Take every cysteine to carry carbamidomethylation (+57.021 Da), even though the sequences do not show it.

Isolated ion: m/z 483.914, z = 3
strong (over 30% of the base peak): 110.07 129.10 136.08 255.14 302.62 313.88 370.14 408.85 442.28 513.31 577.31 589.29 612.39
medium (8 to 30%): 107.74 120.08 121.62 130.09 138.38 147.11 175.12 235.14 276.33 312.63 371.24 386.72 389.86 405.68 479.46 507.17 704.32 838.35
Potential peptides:
1. M[+15.9949]THHDTVVAAVPR: firm
Elemental formula: C61H100N20O19S; Calculated mass: 1448.7194 Da; Share of listed intensity explained: 38%; Protein: Protein phosphatase PP2A regulatory subunit B (ASPBRDRAFT_574647, A0A1L9UJE8); Position in protein: 166-178; Measured neutral mass: 1448.720 Da; Residues whose order the peaks leave open: M1-T6, V11-P12
Ions assigned: 175.12 y1 | 371.24 y3 | 442.28 y4 | 513.31 y5 | 612.39 y6 | 370.14 b6++ | 838.35 b7 | 255.14 y2-NH3 | 110.07 imm(H)

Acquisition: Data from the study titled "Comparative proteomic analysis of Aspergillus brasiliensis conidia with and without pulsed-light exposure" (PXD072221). Species: Aspergillus brasiliensis CBS 101740. Shotgun proteomics compared Aspergillus brasiliensis conidia exposed to a high-fluence pulsed-light treatment (xenon lamp) with untreated conidia, to assess molecular alterations such as oxidative damage. Four biological replicates per condition, label-free. Experimental condition: strain: CBS 101740; material: conidia; treatment: untreated control; dose: 0 J/cm2. Proteolysis was carried out with trypsin. MS used: Q Exactive HF.